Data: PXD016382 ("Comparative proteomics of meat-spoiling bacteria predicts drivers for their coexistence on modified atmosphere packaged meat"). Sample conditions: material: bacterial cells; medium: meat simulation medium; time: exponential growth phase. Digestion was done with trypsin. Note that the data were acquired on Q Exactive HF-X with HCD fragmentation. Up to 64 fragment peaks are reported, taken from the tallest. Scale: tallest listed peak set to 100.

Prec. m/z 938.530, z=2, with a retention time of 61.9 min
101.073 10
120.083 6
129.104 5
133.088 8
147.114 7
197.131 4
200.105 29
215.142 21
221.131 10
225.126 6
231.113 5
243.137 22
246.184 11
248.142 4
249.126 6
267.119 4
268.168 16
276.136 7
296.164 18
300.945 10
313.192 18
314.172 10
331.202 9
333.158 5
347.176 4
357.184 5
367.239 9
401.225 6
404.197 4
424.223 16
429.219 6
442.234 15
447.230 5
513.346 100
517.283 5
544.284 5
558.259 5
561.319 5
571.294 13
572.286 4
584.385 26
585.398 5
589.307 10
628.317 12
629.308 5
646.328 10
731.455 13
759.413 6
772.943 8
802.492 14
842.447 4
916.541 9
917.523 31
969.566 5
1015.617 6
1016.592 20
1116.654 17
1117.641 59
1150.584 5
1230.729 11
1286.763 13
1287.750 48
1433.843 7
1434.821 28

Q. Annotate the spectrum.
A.
m/z 147.114: y1 +K
m/z 246.184: y2 +V
m/z 513.346: y5 +PGI
m/z 584.385: y6 +A
m/z 731.455: y7 +F
m/z 802.492: y8 +A
m/z 917.523: y9 +N(deam)
m/z 1016.592: y10 +V
m/z 1117.641: y11 +T
m/z 1230.729: y12 +I
m/z 1287.750: y13 +G
m/z 1434.821: y14 +F
m/z 243.137: b2 +EL
m/z 314.172: b3 +A
m/z 442.234: b4 +Q
m/z 589.307: b5 +F
m/z 646.328: b6 +G
m/z 759.413: b7 +I
m/z 129.104: y1-H2O
m/z 772.943: y15-H2O++
m/z 225.126: b2-H2O
m/z 296.164: b3-H2O
m/z 424.223: b4-H2O
m/z 571.294: b5-H2O
m/z 628.317: b6-H2O
m/z 842.447: b8-H2O
m/z 215.142: a2
m/z 200.105: AQ internal
m/z 248.142: QF-CO internal
m/z 268.168: PGI internal
m/z 276.136: QF internal
m/z 313.192: LAQ internal
m/z 333.158: QFG internal
m/z 347.176: AQF internal
m/z 367.239: PGIV internal
m/z 404.197: AQFG internal
m/z 101.073: Q immonium
m/z 120.083: F immonium

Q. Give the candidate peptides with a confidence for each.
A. ELAQFGITVN(deam)AFAPGIVK (near certain, 99%)

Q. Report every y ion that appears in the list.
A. y1, y2, y5, y6, y7, y8, y9, y10, y11, y12, y13 and y14.

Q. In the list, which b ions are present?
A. b2, b3, b4, b5, b6 and b7.

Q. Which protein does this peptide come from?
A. diacetyl reductase [(S)-acetoin forming] (KII88_05215, A0AB35FZA3, Leuconostoc gelidum), residues 169 to 186; it is shared, with other genes numbering 2.